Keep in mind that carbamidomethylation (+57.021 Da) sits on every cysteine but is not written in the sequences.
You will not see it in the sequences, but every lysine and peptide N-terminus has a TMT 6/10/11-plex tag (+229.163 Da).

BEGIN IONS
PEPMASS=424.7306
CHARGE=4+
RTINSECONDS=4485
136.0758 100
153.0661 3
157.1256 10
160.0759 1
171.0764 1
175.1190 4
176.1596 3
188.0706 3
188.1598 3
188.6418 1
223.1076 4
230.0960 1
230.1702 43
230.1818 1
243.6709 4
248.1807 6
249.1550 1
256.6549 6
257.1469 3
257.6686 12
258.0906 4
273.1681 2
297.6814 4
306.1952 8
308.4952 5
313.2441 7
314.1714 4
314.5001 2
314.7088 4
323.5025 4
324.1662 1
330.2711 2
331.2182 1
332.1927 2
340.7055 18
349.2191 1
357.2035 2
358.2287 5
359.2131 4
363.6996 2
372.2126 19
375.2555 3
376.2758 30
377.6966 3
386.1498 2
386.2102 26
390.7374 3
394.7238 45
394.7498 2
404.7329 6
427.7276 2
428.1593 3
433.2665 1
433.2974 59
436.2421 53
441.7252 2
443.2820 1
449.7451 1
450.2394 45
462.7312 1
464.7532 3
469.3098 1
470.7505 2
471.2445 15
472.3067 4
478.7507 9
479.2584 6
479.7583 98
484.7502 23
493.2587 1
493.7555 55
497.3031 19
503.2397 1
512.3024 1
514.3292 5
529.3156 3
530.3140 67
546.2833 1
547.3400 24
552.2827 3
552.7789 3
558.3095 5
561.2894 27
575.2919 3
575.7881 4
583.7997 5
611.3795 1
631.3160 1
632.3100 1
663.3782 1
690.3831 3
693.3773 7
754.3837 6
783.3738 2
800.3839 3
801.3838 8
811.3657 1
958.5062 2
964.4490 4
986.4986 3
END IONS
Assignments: 376.2758 is y1 +K, 188.6418 is y1(2+), 433.2974 is y2 +G, 547.3400 is y3 +N, 358.2287 is b1 +Q, 514.3292 is b2 +R, 257.6686 is b2(2+), 611.3795 is b3 +P, 306.1952 is b3(2+), 386.2102 is b4(2+) +C, 450.2394 is b5(2+) +Q, 986.4986 is b6 +S, 493.7555 is b6(2+), 575.2919 is b7(2+) +Y, 632.3100 is b8(2+) +N, 530.3140 is y3-NH3, 693.3773 is y4-NH3, 497.3031 is b2-NH3, 249.1550 is b2-NH3(2+), 297.6814 is b3-NH3(2+), 754.3837 is b4-NH3, 377.6966 is b4-NH3(2+), 441.7252 is b5-NH3(2+), 484.7502 is b6-H2O(2+), 958.5062 is a6, 230.0960 is int(PC-CO), 258.0906 is int(PC), 386.1498 is int(PCQ), 136.0758 is Imm-Y, 230.1702 is whole tag, 575.7881 is b7(2+)+i
Candidate peptides:
#1 QRPCQSYNGK - high, 99%
Modifications: only the fixed ones; Formula: C66[13C]8H120N20[15N]2O21S; Theoretical neutral mass: 1694.8928 Da; Precursor mass error: +0.3 ppm; Matched intensity: 55%; Bond coverage: 9 of 9; Measured neutral mass: 1694.893 Da; Order taken from the database: none

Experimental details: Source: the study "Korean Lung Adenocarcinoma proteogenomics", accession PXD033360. This sample is of Homo sapiens origin. Sample conditions: material: lung tissue; clinical group: never-smoker lung adenocarcinoma without EGFR or ALK alteration; extract: tryptic peptides, high-pH reversed-phase fraction, global proteome; fraction: 19. The proteins were cleaved with trypsin. MS2 spectra: HCD, acquired on Q Exactive.